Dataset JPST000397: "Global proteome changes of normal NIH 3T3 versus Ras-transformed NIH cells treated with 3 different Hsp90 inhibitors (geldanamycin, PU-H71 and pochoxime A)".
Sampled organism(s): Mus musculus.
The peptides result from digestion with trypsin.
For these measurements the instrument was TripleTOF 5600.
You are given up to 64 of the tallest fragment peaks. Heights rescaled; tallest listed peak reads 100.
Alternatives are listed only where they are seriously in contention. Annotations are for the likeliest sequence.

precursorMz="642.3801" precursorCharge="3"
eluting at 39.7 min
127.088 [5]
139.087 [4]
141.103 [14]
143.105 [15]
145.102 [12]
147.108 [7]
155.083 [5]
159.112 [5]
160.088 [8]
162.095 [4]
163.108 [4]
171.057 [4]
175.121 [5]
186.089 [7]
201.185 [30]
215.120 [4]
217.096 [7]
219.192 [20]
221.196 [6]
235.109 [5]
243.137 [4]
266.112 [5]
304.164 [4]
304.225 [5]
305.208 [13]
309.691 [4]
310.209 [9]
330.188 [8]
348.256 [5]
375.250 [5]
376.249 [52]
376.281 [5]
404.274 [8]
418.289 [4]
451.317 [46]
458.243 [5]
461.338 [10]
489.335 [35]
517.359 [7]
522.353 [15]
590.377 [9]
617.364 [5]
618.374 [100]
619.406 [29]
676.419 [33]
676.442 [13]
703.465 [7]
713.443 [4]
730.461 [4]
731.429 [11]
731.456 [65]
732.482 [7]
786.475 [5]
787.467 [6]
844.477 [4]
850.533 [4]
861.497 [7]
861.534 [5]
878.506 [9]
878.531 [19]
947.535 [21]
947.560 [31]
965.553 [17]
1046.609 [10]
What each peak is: 618.374 [b3], 731.456 [b4], 376.249 [b1], 451.317 [y1], 489.335 [b2], 676.419 [y4], 947.560 [b6-18], 619.406 [y3], 878.531 [b5], 965.553 [b6], 522.353 [y2], 461.338 [a2], 1046.609 [b7-18], 590.377 [a3], 310.209 [y3^2], 186.089 [int(GQ)], 217.096 [int(FS-18)], 861.497 [y6], 703.465 [a4], 787.467 [y5-17], 155.083 [int(GP)], 235.109 [int(FS)], 348.256 [a1], 850.533 [a5], 844.477 [y6-17], 713.443 [b4-18]
Candidates:
1) (itraq8)-AIELFSVGQGPAK(itraq8) - very high, 99%
PTMs: an iTRAQ 8-plex tag on the N-terminus and an iTRAQ 8-plex tag on K13
Elemental formula: C74[13C]14H145N21[15N]2O24
Matched intensity: 64%
Backbone bonds with an ion: 11 of 12
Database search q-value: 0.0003
Species: Mus musculus